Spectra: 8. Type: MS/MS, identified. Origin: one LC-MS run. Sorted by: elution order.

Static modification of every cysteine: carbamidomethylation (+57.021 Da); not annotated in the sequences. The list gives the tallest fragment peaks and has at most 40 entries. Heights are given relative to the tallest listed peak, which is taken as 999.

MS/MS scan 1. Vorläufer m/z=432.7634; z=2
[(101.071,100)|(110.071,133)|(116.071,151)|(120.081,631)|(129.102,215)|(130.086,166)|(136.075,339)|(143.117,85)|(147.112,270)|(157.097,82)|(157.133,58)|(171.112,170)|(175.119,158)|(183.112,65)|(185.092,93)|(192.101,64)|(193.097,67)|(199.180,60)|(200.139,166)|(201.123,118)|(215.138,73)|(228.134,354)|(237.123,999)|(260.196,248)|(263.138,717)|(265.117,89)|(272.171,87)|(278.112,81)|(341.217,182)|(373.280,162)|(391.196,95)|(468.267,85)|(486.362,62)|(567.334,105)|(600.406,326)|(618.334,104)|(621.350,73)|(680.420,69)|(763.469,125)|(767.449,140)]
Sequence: TYNIILK (firm, 98%)
Molecular formula: C41H69N9O11
Residues the ladder does not order: none
Peak annotations:
129.10 y1-H2O
130.09 y1-NH3
136.08 immonium Y
147.11 y1
237.12 a2
260.20 y2
265.12 b2
341.22 internal NII
373.28 y3
391.20 internal YNI
486.36 y4
600.41 y5
763.47 y6

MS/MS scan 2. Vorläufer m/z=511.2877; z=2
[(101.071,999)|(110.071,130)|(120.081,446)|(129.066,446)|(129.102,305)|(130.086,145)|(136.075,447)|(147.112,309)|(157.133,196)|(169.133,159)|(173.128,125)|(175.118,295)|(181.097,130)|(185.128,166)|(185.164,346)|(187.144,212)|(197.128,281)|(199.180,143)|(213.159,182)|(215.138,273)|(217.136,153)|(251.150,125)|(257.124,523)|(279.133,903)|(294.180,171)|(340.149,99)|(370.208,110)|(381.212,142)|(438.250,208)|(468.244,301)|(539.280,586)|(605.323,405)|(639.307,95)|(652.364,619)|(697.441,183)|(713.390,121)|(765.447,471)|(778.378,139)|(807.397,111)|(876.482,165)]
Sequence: GAQLLASSFK (firm, 99%)
Molecular formula: C46H76N12O14
Source protein: Prohibitin (LOC116295634, A0A6P8HVK6)
Residues the ladder does not order: G1-A2
Peak annotations:
101.07 a2
120.08 immonium F
129.07 b2
129.10 y1-H2O
130.09 y1-NH3
147.11 y1
157.13 internal LA-CO
185.13 internal LA
257.12 b3
294.18 y2
370.21 b4
381.21 y3
438.25 y8-H2O(2+)
468.24 y4
539.28 y5
652.36 y6
765.45 y7
876.48 y8-NH3

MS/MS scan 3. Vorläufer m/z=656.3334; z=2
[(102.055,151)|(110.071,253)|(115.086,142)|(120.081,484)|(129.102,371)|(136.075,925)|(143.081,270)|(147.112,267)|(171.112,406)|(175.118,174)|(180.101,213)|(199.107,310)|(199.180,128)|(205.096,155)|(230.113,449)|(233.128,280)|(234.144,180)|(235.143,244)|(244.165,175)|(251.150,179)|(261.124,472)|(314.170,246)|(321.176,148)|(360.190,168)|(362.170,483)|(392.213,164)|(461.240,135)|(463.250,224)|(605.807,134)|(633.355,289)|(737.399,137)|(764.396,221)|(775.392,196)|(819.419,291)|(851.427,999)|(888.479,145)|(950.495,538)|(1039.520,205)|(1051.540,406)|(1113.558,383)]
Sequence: IM(+15.99)YITEEQIR (good, 85%) / anything else (speculative, 15%)
Molecular formula: C57H94N14O19S
Source protein: Sulfide:quinone oxidoreductase, mitochondrial (LOC116300013, A0A6P8IDV2)
Residues the ladder does not order: I1-M2, T5-I9
Peak annotations:
102.06 immonium E
136.08 immonium Y
175.12 y1
261.12 b2
360.19 b3-CH4SO
775.39 y6
888.48 y7
1051.54 y8

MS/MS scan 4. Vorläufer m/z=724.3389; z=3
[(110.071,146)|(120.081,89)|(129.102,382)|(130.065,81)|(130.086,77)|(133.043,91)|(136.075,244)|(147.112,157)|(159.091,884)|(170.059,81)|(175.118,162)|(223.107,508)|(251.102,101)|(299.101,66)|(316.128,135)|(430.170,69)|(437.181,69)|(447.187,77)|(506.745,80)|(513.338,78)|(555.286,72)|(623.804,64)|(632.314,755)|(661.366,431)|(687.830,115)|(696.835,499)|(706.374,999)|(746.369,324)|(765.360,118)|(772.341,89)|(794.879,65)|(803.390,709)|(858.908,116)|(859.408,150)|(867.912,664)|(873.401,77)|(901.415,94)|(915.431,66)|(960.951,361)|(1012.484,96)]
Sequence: SYWENVEPTSGRPYAGAMR (good, 90%)
Molecular formula: C95H139N27O30S
Source protein: Betaine--homocysteine S-methyltransferase 1-like isoform X1 (LOC116297504, A0A6P8I1E8)
Residues the ladder does not order: S1-Y2, P8-M18
Peak annotations:
136.08 immonium Y
159.09 immonium W
175.12 y1
223.11 a2
251.10 b2
316.13 internal WE
430.17 internal WEN
437.18 b3
623.80 y12-NH3(2+)
632.31 y12(2+)
687.83 y13-H2O(2+)
696.84 y13(2+)
746.37 y14(2+)
794.88 y15-NH3(2+)
803.39 y15(2+)
858.91 y16-H2O(2+)
859.41 y16-H2O(2+) M+1
867.91 y16(2+)
960.95 y17(2+)

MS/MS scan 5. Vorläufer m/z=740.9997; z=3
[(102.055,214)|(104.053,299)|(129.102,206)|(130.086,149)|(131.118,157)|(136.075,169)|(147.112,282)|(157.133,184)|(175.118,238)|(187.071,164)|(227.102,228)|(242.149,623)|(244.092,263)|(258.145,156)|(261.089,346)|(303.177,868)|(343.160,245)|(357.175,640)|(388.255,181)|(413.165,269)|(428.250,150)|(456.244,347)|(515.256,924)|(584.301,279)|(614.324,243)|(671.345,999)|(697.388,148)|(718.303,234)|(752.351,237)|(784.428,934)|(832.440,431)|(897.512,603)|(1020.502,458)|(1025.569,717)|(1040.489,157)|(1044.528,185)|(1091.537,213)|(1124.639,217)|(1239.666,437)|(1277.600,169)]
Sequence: MEVSAAEPEGEAGMSEEVLQK (good, 90%)
Molecular formula: C91H149N23O37S2
Source protein: Pre-mRNA-processing factor 19 (LOC116308026, A0A6P8JCD1)
Residues the ladder does not order: M1-E2, V3-E7, P8-E9, G10-E11, G13-M14, S15-V18, L19-Q20
Peak annotations:
102.06 immonium E
104.05 immonium M
129.10 y1-H2O
130.09 y1-NH3
147.11 y1
258.15 y2-NH3
261.09 b2
388.26 y3
413.17 internal EPEG
718.30 b7
752.35 y14(2+)
832.44 y7
1020.50 y9
1091.54 y10
1277.60 y12

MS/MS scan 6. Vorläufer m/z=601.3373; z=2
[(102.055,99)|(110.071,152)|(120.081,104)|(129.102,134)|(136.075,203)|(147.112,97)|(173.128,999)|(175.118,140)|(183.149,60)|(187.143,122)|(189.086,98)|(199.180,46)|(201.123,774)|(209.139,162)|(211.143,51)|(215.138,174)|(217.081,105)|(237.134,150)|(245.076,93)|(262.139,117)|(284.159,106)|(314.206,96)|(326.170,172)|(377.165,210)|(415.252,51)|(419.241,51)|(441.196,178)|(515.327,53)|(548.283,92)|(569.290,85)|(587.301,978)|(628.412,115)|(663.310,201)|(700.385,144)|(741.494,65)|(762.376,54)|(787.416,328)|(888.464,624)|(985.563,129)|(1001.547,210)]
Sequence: SLITSLPIDDK (firm, 99%)
Molecular formula: C53H92N12O19
Source protein: Uncharacterized protein LOC116305623 (LOC116305623, A0A6P8IVU9)
Residues the ladder does not order: S1-L2, P7-I8
Peak annotations:
129.10 y1-H2O
147.11 y1
173.13 a2
183.15 internal LP-CO
187.14 internal IT-CO
189.09 internal TS
201.12 b2
211.14 internal LP
215.14 internal IT
262.14 y2
314.21 b3
326.17 internal PID
377.17 y3
415.25 b4
441.20 internal PIDD
569.29 y5-H2O
587.30 y5
700.39 y6
787.42 y7
888.46 y8
1001.55 y9

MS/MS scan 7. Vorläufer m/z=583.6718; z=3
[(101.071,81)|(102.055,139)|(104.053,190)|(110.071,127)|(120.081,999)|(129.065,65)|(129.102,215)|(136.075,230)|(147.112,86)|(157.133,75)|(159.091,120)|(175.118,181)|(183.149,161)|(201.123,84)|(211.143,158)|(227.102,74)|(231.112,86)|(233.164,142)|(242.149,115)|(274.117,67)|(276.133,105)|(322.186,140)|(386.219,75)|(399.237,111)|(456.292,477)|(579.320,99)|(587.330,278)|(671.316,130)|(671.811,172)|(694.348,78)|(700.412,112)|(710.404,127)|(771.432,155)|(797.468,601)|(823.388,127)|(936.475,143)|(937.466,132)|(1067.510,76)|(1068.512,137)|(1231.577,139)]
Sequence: LKEPELLEPLMPAIR (good, 90%)
Molecular formula: C80H137N19O22S
Source protein: Coatomer subunit beta (LOC116298079, A0A6P8IBR2)
Residues the ladder does not order: L1-L6, L7-E8, P12-I14
Peak annotations:
102.06 immonium E
104.05 immonium M
175.12 y1
399.24 y7(2+)
456.29 y4
587.33 y5
700.41 y6
710.40 b6
797.47 y7

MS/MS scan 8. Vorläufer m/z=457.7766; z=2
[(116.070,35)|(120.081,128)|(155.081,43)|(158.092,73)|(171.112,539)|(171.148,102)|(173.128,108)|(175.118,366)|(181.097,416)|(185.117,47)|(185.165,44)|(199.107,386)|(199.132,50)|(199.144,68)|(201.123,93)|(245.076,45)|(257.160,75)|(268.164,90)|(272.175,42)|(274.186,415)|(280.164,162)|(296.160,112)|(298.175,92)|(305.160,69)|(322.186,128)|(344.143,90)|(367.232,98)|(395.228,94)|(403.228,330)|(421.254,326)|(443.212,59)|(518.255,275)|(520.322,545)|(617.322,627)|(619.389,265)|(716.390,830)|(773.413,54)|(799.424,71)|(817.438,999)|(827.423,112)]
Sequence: (-17.03)-QAIVVVFR (firm, 99%)
Molecular formula: C44H71N11O10
Source protein: Amine oxidase (LOC116304326, A0A6P8IRY0)
Residues the ladder does not order: Q1-I3
Peak annotations:
120.08 immonium F
155.08 a2
158.09 y1-NH3
175.12 y1
268.16 a3
296.16 b3
305.16 y2-NH3
322.19 y2
367.23 a4
395.23 b4
421.25 y3
520.32 y4
619.39 y5

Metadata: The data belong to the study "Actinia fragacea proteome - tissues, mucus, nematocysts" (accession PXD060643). The sample analysed here came from Actinia fragacea. Recorded for this sample: material: nematocysts; extract: SDT buffer protein extract, trypsin digest. The proteins underwent trypsin digestion. The measurements were made on Q Exactive HF.